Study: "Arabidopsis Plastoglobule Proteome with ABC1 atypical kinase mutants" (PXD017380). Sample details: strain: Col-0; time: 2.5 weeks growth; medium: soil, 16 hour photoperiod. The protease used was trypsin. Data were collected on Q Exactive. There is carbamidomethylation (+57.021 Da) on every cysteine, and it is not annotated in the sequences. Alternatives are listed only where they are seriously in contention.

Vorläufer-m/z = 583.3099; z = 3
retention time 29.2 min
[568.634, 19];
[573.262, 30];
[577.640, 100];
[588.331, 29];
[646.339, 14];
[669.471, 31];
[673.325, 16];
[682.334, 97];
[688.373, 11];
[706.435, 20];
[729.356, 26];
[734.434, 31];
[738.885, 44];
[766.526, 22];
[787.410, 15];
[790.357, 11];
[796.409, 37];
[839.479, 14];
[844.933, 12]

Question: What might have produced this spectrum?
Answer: RDTAEVGYSLRDLPR
Estimated confidence: confident

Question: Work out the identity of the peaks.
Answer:
parent-NH3 3+: 577.64
b12 2+: 682.33
b13 2+: 738.89
y14 2+: 796.41
b5: 573.26
y10 2+: 588.33
b7: 729.36
b12-H2O 2+: 673.33
b14 2+: 787.41
y7-NH3: 839.48
y12 2+: 688.37

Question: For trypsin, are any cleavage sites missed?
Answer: 2 left uncut: after R1 and R11.

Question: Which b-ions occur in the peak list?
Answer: b5, b7, b12, b13 and b14.